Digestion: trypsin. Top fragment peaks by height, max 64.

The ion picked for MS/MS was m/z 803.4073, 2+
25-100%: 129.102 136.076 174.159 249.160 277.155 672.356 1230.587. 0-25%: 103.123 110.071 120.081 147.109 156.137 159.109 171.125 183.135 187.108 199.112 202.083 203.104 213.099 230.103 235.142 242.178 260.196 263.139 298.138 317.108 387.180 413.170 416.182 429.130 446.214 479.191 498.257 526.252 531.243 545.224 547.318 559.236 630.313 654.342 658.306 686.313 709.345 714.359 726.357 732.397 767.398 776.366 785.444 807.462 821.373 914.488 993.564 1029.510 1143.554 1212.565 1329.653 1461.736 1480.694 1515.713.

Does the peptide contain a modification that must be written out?
No reportable modification.

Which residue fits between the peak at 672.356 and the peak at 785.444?
A difference of 113.088 is observed; it matches leucine or isoleucine (L/I), residue mass 113.084.

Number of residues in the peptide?
The peptide has 14 residues.

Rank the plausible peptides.
1. LYVSNDEIPEADLK	very strong

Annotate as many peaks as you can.
mz,ion
260.196,y2
672.356,y6
785.444,y7
914.488,y8
1029.510,y9
1143.554,y10
1230.587,y11
1329.653,y12
277.155,b2
821.373,b7
129.102,y1-H2O
654.342,y6-H2O
1212.565,y11-H2O
249.160,a2
187.108,internal-VS
202.083,internal-SN
263.139,internal-YV
298.138,internal-PEA
317.108,internal-SND
413.170,internal-PEAD
526.252,internal-PEADL
136.076,immonium Y

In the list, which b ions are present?
b2 and b7.

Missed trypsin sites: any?
Missed sites: 0.

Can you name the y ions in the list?
y2, y6, y7, y8, y9, y10, y11 and y12.